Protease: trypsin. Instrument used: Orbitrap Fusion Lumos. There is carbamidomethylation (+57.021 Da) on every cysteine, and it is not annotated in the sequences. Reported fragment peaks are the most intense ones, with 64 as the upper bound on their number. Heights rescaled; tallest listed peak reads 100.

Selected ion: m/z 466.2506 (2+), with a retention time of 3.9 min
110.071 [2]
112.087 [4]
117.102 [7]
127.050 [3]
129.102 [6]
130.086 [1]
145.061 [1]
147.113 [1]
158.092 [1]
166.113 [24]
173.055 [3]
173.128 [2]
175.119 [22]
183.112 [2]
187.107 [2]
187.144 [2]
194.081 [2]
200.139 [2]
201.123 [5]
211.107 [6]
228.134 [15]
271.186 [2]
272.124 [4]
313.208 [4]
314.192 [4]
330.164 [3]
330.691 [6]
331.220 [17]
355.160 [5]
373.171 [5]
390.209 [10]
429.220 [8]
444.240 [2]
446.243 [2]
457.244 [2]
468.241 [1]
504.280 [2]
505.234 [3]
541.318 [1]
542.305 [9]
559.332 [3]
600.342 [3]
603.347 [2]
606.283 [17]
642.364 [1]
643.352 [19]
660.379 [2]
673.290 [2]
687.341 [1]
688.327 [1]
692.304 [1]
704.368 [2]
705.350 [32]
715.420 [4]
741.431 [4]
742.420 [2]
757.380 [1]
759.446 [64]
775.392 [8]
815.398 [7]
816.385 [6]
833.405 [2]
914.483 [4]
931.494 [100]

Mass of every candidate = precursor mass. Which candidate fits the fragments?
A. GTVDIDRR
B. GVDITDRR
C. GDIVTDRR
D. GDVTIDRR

Choice D, GDVTIDRR.

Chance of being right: 0.99
Peak labels: 175.12 = y1+, 331.22 = y2+, 446.24 = y3+, 559.33 = y4+, 660.38 = y5+, 330.69 = y5++, 759.45 = y6+, 173.06 = b2+, 272.12 = b3+, 373.17 = b4+, 757.38 = b7+, 158.09 = y1-NH3+, 313.21 = y2-H2O+, 314.19 = y2-NH3+, 429.22 = y3-NH3+, 541.32 = y4-H2O+, 542.31 = y4-NH3+, 642.36 = y5-H2O+, 643.35 = y5-NH3+, 741.43 = y6-H2O+, 742.42 = y6-NH3+, 355.16 = b4-H2O+, 468.24 = b5-H2O+, 145.06 = a2+, 457.24 = precursor-H2O++, 931.49 = precursor+, 330.16 = int TID, 112.09 = Imm-R-NH3